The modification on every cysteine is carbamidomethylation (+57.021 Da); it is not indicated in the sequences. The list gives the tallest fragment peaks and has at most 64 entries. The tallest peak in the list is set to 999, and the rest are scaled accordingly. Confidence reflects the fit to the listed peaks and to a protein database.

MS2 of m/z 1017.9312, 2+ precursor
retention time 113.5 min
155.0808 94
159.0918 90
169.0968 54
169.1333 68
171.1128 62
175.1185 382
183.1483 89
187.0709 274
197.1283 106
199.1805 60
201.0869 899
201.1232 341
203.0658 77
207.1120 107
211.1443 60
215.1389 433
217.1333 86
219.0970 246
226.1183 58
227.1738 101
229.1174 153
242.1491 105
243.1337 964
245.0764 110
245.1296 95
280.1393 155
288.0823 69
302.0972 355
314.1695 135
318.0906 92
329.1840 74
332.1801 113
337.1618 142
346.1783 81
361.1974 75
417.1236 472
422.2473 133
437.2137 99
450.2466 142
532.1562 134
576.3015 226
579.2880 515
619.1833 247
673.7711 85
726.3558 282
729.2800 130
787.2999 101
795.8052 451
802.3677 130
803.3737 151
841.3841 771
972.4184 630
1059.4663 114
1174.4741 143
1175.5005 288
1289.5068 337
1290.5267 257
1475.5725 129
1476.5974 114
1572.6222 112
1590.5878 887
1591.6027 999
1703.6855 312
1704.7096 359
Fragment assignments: 171.1128 (int. GL), 187.0709 (int. GE), 199.1805 (int. IL-CO), 201.0869 (y2-H2O), 201.1232 (int. DI-CO), 203.0658 (int. SD), 215.1389 (int. LE-CO), 219.0970 (y2), 227.1738 (int. IL), 229.1174 (int. DI), 243.1337 (int. LE), 245.0764 (int. ED), 280.1393 (b3), 288.0823 (int. DDG), 302.0972 (int. DGE), 314.1695 (y3-H2O), 318.0906 (int. SDD), 332.1801 (y3), 337.1618 (b4), 417.1236 (int. DDGE), 422.2473 (a5), 437.2137 (int. HGLE), 450.2466 (b5), 579.2880 (b6), 673.7711 (b13++), 726.3558 (b7), 729.2800 (b14-H2O++), 795.8052 (b15++), 841.3841 (b8), 972.4184 (b9), 1059.4663 (b10), 1174.4741 (b11), 1289.5068 (b12), 1475.5725 (b14), 1590.5878 (b15), 1591.6027 (b15 isotope), 1703.6855 (b16)
Potential peptides:
1) AAHGLEFDMSDDGEDILEA, 99%
Modified residues: none; Molecular formula: C85H127N21O35S; Monoisotopic mass: 2033.8524 Da; Mass error: -2.2 ppm; Intensity explained: 75%; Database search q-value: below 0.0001; Protein: Protein RecA (recA, Q5LRU0); Position in protein: 329-347; Neutral mass: 2033.848 Da; Order not shown by the fragments: A1-H3, E18-A19

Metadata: Species listed for the study: Alteromonas macleodii and Ruegeria pomeroyi DSS-3. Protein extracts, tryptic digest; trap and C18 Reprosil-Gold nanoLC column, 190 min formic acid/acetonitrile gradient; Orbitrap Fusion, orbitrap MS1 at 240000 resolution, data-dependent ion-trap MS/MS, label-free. The peptides result from digestion with trypsin. Mass spectrometer used: Orbitrap Fusion.